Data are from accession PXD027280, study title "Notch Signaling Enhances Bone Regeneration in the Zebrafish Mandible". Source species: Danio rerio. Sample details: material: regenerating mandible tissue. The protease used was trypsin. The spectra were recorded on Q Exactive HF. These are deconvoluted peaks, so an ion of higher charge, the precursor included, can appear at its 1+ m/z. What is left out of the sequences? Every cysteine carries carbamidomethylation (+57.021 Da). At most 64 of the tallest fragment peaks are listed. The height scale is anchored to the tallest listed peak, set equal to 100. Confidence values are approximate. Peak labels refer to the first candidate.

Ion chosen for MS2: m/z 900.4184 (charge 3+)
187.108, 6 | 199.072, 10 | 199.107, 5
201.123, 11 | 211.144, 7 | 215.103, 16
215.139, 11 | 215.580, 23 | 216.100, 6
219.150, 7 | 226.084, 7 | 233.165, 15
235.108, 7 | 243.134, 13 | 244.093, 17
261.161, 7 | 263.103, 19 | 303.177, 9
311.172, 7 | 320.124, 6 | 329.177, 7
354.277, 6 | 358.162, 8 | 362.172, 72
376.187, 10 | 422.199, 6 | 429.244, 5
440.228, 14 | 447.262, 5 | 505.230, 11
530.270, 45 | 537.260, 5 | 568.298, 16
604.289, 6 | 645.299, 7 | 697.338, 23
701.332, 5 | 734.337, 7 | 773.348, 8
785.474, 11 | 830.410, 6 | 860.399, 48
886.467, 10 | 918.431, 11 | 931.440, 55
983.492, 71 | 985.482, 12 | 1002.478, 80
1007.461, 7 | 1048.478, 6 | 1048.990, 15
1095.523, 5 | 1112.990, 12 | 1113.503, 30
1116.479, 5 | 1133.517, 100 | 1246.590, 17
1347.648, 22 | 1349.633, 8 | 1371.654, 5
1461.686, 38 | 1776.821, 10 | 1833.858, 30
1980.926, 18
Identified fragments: 303.177 is y2 +QR, 568.298 is y4 +QH, 697.338 is y5 +E, 860.399 is y6 +Y, 931.440 is y7 +A, 1002.478 is y8 +A, 1133.517 is y9 +M, 1246.590 is y10 +L, 1347.648 is y11 +T, 1461.686 is y12 +N, 1776.821 is y15 +SDI, 1833.858 is y16 +G, 1980.926 is y17 +F, 1048.478 is y18++ +D, 1112.990 is y19++ +E, 215.103 is b2 +VD, 362.172 is b3 +F, 1116.479 is y9-NH3, 187.108 is a2, 215.139 is internal-TL, 233.165 is internal-FL-CO, 235.108 is internal-AY, 243.134 is internal-LE, 261.161 is internal-FL, 263.103 is internal-DF, 320.124 is internal-DFG, 358.162 is internal-LED, 376.187 is internal-DFL, 505.230 is internal-DFLE
Assignment: VDFLEDFGSDINTLMAAYEQHQR (99%)
Modified residues: none; Chemical formula: C118H175N31O40S; Cleavages seen: 17 of 22; Protein match: Pre-mRNA-processing factor 39 (prpf39, Q1JPZ7); Species: Danio rerio; Measured neutral mass: 2698.233 Da